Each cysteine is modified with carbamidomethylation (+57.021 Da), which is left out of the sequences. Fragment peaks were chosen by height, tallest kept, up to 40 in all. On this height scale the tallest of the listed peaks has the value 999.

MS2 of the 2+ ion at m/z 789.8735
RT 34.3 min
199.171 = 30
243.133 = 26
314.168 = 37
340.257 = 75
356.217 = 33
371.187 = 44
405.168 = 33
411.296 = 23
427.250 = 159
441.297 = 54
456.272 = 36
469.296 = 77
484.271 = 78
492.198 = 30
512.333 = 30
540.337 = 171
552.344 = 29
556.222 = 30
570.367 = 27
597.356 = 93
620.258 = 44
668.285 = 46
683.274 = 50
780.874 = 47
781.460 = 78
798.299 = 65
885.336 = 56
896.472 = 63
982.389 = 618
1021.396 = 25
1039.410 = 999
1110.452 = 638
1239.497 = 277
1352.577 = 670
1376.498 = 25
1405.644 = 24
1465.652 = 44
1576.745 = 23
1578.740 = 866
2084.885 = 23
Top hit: LLIEAGPSDFMDDR (0.99)
Cleavages seen: 10 of 13
From protein: Glucose-methanol-choline oxidoreductase N-terminal domain-containing protein (PDIGIT_LOCUS13166, A0A9W4UQ24)
Location: 42-55
Taxon: Periconia digitata
Marked peaks: y3 +DDR at 405.168; y5 +FM at 683.274; y6 +D at 798.299; y7 +S at 885.336; y8 +P at 982.389; y9 +G at 1039.410; y10 +A at 1110.452; y11 +E at 1239.497; y11++ at 620.258; y12 +I at 1352.577; y13 +L at 1465.652; b3 +LLI at 340.257; b4 +E at 469.296; b5 +A at 540.337; b6 +G at 597.356; b8 +PS at 781.460; b9 +D at 896.472; y9-H2O at 1021.396; y12-NH3++ at 668.285; precursor-H2O++ at 780.874; precursor at 1578.740; int(IE) at 243.133; int(IEA) at 314.168; int(LIE) at 356.217; int(LIEA) at 427.250

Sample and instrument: Taxonomy: Periconia digitata. The sample: strain: Y3 (CNCM I-4278); material: mycelium. The sample was digested using trypsin. For these measurements the instrument was timsTOF Pro.